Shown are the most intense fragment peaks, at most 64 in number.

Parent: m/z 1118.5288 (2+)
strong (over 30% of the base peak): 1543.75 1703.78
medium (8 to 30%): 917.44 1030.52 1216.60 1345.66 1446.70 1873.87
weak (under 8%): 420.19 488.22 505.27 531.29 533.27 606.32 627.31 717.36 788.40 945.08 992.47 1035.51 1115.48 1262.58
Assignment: AYQGLC(cam)PTEWIEAWNELR 0.99
Chemical formula: C101H146N26O30S | Calculated mass: 2235.0419 Da | Error: +0.5 ppm | Share of listed intensity explained: 95% | Bonds covered: 12 of 17 | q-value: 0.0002 | Protein: Uncharacterized protein (PPAR00522_LOCUS17535, A0A7S0VJ52) | Residues: 97-114 | Order taken from the database: A1-Q3, N15-R18
Peak annotations: 531.29 (y4), 717.36 (y5), 788.40 (y6), 917.44 (y7), 1030.52 (y8), 1216.60 (y9), 1345.66 (y10), 1446.70 (y11), 1543.75 (y12), 1703.78 (y13), 1873.87 (y15), 420.19 (b4), 533.27 (b5), 992.47 (y16-H2O++), 505.27 (a5), 627.31 (internal PTEWI)

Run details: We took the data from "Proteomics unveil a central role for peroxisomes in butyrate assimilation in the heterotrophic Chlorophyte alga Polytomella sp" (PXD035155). Sampled organism(s): Polytomella sp. SAG 198.80. The sample: strain: SAG 198.80; material: cells; medium: HBP medium with butyrate (1 gC/L); time: exponential growth phase. Proteolytic enzyme: trypsin. The spectra were recorded on Q Exactive HF.